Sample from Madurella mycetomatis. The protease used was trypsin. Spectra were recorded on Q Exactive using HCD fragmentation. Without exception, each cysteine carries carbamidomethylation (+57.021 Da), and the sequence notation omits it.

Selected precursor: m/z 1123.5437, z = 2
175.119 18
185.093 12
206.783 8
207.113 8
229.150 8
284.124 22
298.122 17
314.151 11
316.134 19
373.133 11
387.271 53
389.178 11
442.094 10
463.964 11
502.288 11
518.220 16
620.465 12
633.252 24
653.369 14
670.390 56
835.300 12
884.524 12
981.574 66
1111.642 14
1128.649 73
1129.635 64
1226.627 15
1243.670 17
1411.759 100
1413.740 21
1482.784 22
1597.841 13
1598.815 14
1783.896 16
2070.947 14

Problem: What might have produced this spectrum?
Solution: MPSFGEDAPADFPTLPADVLR, probability 0.99

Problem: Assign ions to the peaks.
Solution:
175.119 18 y(1)
185.093 12 int. PS
206.783 8 ?
207.113 8 ?
229.150 8 ?
284.124 22 int. DAP
298.122 17 b(3)-H2O
314.151 11 ?
316.134 19 b(3)
373.133 11 int. GEDA
387.271 53 y(3)
389.178 11 ?
442.094 10 ?
463.964 11 ?
502.288 11 ?
518.220 16 ?
620.465 12 ?
633.252 24 int. PSFGED
653.369 14 y(6)-NH3
670.390 56 y(6)
835.300 12 ?
884.524 12 y(8)
981.574 66 y(9)
1111.642 14 ?
1128.649 73 y(10)
1129.635 64 ?
1226.627 15 y(11)-NH3
1243.670 17 y(11)
1411.759 100 y(13)
1413.740 21 ?
1482.784 22 y(14)
1597.841 13 y(15)
1598.815 14 ?
1783.896 16 y(17)
2070.947 14 ?

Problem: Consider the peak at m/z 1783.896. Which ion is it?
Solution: The signal at m/z 1783.896 is annotated y(17): the last 17 residues (GEDAPADFPTLPADVLR), charge 1+.

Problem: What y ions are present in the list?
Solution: y1, y3, y6, y8, y9, y10, y11, y13, y14, y15 and y17.

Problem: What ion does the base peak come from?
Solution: m/z 1411.759 is due to y(13), that is, the last 13 residues (PADFPTLPADVLR), charge 1+.